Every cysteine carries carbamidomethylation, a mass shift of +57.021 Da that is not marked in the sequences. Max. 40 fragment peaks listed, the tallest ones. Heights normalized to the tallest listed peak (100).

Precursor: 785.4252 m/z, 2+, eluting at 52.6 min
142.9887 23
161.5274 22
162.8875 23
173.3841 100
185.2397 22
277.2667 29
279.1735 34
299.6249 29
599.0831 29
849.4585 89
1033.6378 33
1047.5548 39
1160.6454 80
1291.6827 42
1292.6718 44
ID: KFEIMSIPTLMLF 90%
PTMs: none
Chemical formula: C75H120N14O18S2
Error: +0.8 ppm
Explained intensity: 44%
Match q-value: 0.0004
Source protein: Thioredoxin (trxA2, A0A0D8FT52)
Position in protein: 70-82
Protein's organism: Ferrimicrobium acidiphilum
Precursor neutral mass: 1568.836 Da
Termini: one end was not made by the enzyme
Peak assignments:
b7+	849.4585
b10+	1160.6454
b11+	1291.6827
b9+	1047.5548
y2+	279.1735

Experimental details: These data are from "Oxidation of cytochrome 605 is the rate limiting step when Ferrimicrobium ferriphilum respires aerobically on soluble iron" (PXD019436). The material is from Ferrimicrobium acidiphilum DSM 19497. Sample conditions: strain: DSM 19497; material: cells. Digestion of the proteins employed trypsin. The instrument in this experiment was Orbitrap Fusion; ions were fragmented by HCD.